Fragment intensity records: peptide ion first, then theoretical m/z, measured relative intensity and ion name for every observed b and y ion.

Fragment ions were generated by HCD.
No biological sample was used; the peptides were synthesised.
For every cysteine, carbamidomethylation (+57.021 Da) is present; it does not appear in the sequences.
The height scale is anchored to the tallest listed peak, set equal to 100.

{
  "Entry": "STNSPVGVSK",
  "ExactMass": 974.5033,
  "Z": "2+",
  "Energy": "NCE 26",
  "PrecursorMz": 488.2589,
  "ms2": [[147.113,3.5,"y1"],[189.087,44.6,"b2"],[234.145,26.0,"y2"],[293.682,3.6,"y6 2+"],[303.130,6.3,"b3"],[333.213,2.5,"y3"],[337.198,1.8,"y7 2+"],[390.162,12.9,"b4"],[390.235,13.8,"y4"],[394.219,5.6,"y8 2+"],[444.743,5.7,"y9 2+"],[487.215,0.6,"b5"],[489.303,3.7,"y5"],[586.356,71.5,"y6"],[643.305,0.8,"b7"],[673.388,49.3,"y7"],[742.373,4.2,"b8"],[787.431,100.0,"y8"],[829.405,0.6,"b9"],[888.479,1.4,"y9"]]
}

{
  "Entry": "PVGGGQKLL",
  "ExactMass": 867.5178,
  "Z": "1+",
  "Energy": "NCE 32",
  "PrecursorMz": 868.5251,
  "ms2": [[197.128,8.1,"b2"],[254.150,7.6,"b3"],[311.171,8.6,"b4"],[368.193,11.8,"b5"],[373.281,19.4,"y3"],[496.251,54.9,"b6"],[501.340,4.7,"y4"],[558.361,4.3,"y5"],[615.382,6.9,"y6"],[624.346,100.0,"b7"],[672.404,43.4,"y7"],[737.430,99.0,"b8"],[771.472,13.8,"y8"]]
}

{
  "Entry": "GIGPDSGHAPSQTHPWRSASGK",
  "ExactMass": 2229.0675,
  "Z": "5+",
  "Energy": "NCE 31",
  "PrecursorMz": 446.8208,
  "ms2": [[147.113,23.8,"y1"],[171.113,29.7,"b2"],[204.134,9.9,"y2"],[225.121,3.7,"y5 2+"],[228.134,6.0,"b3"],[444.738,63.8,"y8 2+"],[447.893,6.7,"y12 3+"],[480.244,56.4,"y13 3+"],[503.923,9.8,"y14 3+"],[513.267,10.7,"y9 2+"],[549.610,11.5,"y15 3+"],[563.791,15.2,"y10 2+"],[568.617,8.7,"y16 3+"],[597.628,27.4,"y17 3+"],[627.821,7.6,"y11 2+"],[635.970,86.3,"y18 3+"],[671.337,21.9,"y12 2+"],[719.863,100.0,"y13 2+"],[755.381,29.9,"y14 2+"],[888.469,44.1,"y8"]]
}

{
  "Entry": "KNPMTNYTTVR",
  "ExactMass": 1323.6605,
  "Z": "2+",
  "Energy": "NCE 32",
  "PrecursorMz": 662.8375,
  "ms2": [[175.119,8.0,"y1"],[243.145,14.8,"b2"],[375.235,2.7,"y3"],[471.238,1.6,"b4"],[476.283,4.6,"y4"],[493.242,0.8,"y8 2+"],[541.769,18.6,"y9 2+"],[598.790,4.0,"y10 2+"],[639.346,5.5,"y5"],[753.389,10.2,"y6"],[854.437,23.3,"y7"],[985.477,9.4,"y8"],[1082.530,100.0,"y9"],[1196.573,17.7,"y10"]]
}

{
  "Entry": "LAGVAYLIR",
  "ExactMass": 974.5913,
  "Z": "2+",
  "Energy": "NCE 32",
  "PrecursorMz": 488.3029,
  "ms2": [[175.119,34.4,"y1"],[185.128,46.0,"b2"],[242.150,30.7,"b3"],[288.203,5.0,"y2"],[341.218,6.4,"b4"],[401.287,5.7,"y3"],[564.350,23.0,"y4"],[635.388,65.7,"y5"],[734.456,6.5,"y6"],[791.477,100.0,"y7"],[862.515,36.8,"y8"]]
}

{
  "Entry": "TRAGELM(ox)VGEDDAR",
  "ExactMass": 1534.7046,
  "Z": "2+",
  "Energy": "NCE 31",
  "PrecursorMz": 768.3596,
  "ms2": [[175.119,7.2,"y1"],[246.156,100.0,"y2"],[258.156,3.0,"b2"],[361.183,15.5,"y3"],[476.210,4.3,"y4"],[515.257,5.8,"b5"],[628.341,1.2,"b6"],[662.274,4.0,"y6"],[681.304,1.4,"b13 2+"],[761.342,10.4,"y7"],[874.445,1.4,"b8"],[1021.462,3.6,"y9"],[1060.509,3.4,"b10"],[1175.536,7.7,"b11"],[1278.563,3.3,"y12"],[1290.563,34.3,"b12"],[1361.600,1.2,"b13"]]
}